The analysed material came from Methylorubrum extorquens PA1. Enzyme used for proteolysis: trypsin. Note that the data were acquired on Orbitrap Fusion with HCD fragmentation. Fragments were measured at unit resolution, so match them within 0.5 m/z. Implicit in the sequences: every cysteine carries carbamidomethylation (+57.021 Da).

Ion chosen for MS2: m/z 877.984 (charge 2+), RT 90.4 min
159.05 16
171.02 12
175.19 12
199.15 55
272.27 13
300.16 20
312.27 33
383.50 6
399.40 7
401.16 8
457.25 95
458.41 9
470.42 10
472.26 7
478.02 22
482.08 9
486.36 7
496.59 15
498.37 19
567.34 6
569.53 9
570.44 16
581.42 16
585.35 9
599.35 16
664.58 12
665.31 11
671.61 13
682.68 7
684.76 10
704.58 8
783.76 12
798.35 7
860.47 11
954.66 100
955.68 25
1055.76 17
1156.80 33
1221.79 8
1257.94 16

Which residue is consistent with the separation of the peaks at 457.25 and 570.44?
The interval measures 113.19 and matches leucine or isoleucine (L/I), residue mass 113.08.

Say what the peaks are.
175.19 = y(1), 457.25 = y(4), 570.44 = y(5), 671.61 = y(6), 954.66 = y(8), 478.02 = y(8)^2, 1055.76 = y(9), 1156.80 = y(10), 1257.94 = y(11), 199.15 = b(2), 312.27 = b(3), 498.37 = b(4), 599.35 = b(5), 272.27 = y(2)-NH3, 581.42 = b(5)-H2O, 682.68 = b(6)-H2O, 470.42 = a(4), 159.05 = W immonium, 458.41 = y(4) M+1, 955.68 = y(8) M+1

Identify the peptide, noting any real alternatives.
VVIWTTTPWTLPANR
Confidence: very strong, 99%

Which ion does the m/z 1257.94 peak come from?
At m/z 1257.94 the ion is y(11), which denotes the last 11 residues (TTTPWTLPANR), charge 1+.

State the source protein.
Isoleucine--tRNA ligase (ileS, A0AAX3WNY5), residues 243 to 257.